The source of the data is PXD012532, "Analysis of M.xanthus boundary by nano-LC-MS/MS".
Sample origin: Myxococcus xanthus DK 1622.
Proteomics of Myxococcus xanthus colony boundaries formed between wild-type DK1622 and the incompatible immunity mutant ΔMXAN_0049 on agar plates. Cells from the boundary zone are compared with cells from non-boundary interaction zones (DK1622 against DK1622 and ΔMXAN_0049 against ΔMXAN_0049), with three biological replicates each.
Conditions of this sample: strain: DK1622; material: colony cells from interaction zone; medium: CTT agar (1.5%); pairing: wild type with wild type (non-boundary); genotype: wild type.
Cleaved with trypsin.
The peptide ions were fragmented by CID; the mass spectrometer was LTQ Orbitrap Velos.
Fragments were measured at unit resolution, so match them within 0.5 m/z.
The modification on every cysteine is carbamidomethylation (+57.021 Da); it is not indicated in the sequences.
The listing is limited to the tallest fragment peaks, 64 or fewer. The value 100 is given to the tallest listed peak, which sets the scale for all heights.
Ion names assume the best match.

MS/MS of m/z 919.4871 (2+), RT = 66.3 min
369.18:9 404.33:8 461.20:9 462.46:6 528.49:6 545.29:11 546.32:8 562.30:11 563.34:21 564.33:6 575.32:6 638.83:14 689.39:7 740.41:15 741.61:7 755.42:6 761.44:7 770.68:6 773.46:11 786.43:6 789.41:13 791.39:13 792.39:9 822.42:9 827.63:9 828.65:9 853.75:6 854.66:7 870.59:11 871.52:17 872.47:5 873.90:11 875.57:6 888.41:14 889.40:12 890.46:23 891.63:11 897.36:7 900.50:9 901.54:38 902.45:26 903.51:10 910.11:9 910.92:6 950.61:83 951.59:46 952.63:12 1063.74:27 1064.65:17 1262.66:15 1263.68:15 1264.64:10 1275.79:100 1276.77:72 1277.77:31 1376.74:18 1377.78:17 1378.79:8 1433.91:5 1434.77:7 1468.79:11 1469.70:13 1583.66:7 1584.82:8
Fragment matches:
740.41 y8
950.61 y10 +PI
1063.74 y11 +I
1275.79 y13 +PD
1376.74 y14 +T
770.68 y15²⁺ +Y
827.63 y16²⁺ +N
462.46 b4
563.34 b5 +T
888.41 b8 +PDI
761.44 y15-H2O²⁺
545.29 b5-H2O
870.59 b8-H2O
871.52 b8-NH3
564.33 b5 M+1
872.47 b8-NH3 M+1
951.59 y10 M+1
1064.65 y11 M+1
1276.77 y13 M+1
1377.78 y14 M+1
Candidate sequences:
* ALNYTPDIPIGGGGVTHR 90%
Calculated monoisotopic mass: 1836.9482 Da | Mass error: +6.2 ppm | Backbone bonds with an ion: 7 of 17 | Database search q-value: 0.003 | Observed mass: 1836.960 Da | Residues whose order the peaks leave open: A1-L2, P6-D7, P9-I10, G11-R18